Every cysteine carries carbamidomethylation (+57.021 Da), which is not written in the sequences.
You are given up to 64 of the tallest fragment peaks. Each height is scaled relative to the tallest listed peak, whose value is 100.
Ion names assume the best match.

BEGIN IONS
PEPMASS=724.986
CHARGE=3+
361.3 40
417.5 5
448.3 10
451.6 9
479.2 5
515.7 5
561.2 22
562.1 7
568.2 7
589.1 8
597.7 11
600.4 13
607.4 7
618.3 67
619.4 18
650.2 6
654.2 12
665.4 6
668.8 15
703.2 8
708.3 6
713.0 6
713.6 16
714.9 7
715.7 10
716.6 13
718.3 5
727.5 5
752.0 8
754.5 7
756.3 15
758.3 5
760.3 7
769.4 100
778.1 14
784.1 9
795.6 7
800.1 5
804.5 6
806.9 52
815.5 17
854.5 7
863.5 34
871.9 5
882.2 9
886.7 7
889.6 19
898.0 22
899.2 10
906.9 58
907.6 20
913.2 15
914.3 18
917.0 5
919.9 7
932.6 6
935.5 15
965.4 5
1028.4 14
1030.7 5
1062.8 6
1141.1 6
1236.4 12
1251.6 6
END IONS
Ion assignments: b14-H2O++ (769.4) | y6 (618.3) | b17++ (906.9) | b15++ (806.9) | y3 (361.3) | b16++ (863.5) | y5 (561.2) | b17-H2O++ or y18-H3PO4++ (898.0) | y17-H2O++ (889.6) | y6 M+1 (619.4) | a7 (756.3) | b18++ (935.5) | b8 (913.2) | b9 (1028.4) | y6-H2O (600.4) | y4 (448.3) | b7 (784.1) | b16-H2O++ (854.5) | b18-H3PO4++ (886.7) | y5 M+1 (562.1) | y8 (804.5) | y19++ (1030.7)
Proposed peptide: IS[+79.9663]PS[+79.9663]PAAEDLIDSVGLSGER, very high
Modifications: phosphorylation on S2 and phosphorylation on S4
Monoisotopic mass: 2171.9389 Da
Intensity explained: 61%
Bonds covered: 10 of 19
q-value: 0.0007
Measured neutral mass: 2171.936 Da

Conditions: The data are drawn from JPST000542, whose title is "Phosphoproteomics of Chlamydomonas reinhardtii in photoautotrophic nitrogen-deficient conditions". Sample details: organism: Chlamydomonas reinhardtii; material: cells; genotype: wild type; medium: photoautotrophic, nitrogen-deficient, air with 5% CO2. Protein digestion was performed with trypsin. The instrument used was LTQ Orbitrap. Fragment masses are of low resolution, good to about 0.5 m/z.